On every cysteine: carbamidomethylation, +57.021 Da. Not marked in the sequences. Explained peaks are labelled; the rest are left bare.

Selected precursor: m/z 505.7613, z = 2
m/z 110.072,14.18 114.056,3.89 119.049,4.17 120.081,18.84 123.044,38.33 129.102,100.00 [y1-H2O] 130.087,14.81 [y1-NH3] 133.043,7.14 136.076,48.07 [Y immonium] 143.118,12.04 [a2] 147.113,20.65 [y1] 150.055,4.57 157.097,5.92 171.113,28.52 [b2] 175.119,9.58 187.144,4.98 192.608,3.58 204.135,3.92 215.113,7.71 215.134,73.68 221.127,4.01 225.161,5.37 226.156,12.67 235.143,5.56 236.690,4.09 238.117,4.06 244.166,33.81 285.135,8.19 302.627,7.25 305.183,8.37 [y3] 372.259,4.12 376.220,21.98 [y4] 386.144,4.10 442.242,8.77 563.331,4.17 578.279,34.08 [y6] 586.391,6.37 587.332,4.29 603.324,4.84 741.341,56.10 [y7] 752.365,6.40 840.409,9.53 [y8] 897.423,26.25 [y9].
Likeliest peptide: LGVYSDAGTK
How sure: 99%
Mods: none; Molecular formula: C44H71N11O16; Calculated monoisotopic mass: 1009.5080 Da; Precursor mass error: +0.0 ppm; Bond coverage: 7 of 9; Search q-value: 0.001; Protein: Alpha-galactosidase (LOC100831756, I1I514); Residues the ladder does not order: S5-D6, G8-T9

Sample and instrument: The material is from Brachypodium distachyon. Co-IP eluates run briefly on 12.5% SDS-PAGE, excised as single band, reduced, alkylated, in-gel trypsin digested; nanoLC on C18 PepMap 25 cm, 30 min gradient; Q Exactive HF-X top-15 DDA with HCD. Sample details: material: leaf; health: healthy; extract: co-immunoprecipitation eluate, in-gel trypsin digest. The peptides come from proteins digested with trypsin. Where isotope peaks gave a fragment's charge, it was converted to its singly charged m/z.